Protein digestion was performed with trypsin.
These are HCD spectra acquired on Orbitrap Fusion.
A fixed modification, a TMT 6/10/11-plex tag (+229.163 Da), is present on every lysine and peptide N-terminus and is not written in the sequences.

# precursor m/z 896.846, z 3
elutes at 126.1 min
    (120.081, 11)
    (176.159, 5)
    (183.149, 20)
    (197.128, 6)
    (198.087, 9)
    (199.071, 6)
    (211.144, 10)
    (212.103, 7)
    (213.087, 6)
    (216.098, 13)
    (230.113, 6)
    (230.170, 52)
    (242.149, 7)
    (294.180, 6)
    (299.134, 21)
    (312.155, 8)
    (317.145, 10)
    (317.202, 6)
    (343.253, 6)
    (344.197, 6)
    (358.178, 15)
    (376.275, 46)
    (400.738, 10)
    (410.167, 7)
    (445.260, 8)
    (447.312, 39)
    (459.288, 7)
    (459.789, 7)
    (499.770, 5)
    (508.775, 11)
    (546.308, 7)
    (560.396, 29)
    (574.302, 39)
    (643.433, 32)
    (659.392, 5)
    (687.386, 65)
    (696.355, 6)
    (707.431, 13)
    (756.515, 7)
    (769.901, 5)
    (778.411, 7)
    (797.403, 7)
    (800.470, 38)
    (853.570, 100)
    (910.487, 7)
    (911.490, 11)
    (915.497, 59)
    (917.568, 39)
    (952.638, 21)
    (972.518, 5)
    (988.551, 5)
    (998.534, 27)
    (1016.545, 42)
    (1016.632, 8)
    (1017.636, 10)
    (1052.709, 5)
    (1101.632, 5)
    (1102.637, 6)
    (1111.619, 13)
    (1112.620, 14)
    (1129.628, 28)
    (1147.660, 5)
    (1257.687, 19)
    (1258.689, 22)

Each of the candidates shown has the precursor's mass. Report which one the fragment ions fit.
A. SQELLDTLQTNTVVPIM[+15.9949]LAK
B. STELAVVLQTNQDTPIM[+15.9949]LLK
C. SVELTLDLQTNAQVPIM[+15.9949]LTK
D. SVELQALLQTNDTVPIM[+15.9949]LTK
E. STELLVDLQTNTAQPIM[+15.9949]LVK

The peptide is SQELLDTLQTNTVVPIM[+15.9949]LAK (A).

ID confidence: 0.99
Ions assigned: internal PI-CO at 183.149 | internal VP at 197.128 | internal TN-H2O at 198.087 | internal PI at 211.144 | internal QT-H2O at 212.103 | internal TN at 216.098 | internal QT at 230.113 | intact tag at 230.170 | internal LQ at 242.149 | internal TNT-H2O at 299.134 | internal TNT at 317.145 | b1 at 317.202 | internal PIM[+15.9949] at 358.178 | y1 at 376.275 | b2 at 445.260 | y2 at 447.312 | y6²⁺ at 459.288 | y6²⁺ isotope at 459.789 | a3 at 546.308 | y3 at 560.396 | b3 at 574.302 | y4-CH4SO at 643.433 | a4 at 659.392 | b4 at 687.386 | y4 at 707.431 | y5-CH4SO at 756.515 | b5 at 800.470 | y6-CH4SO at 853.570 | b6 at 915.497 | y6 at 917.568 | y7-CH4SO at 952.638 | a7 at 988.551 | b7-H2O at 998.534 | b7 at 1016.545 | y7 at 1016.632 | y7 isotope at 1017.636 | a8 at 1101.632 | a8 isotope at 1102.637 | b8-H2O at 1111.619 | b8-H2O isotope at 1112.620 | b8 at 1129.628 | b9 at 1257.687 | b9 isotope at 1258.689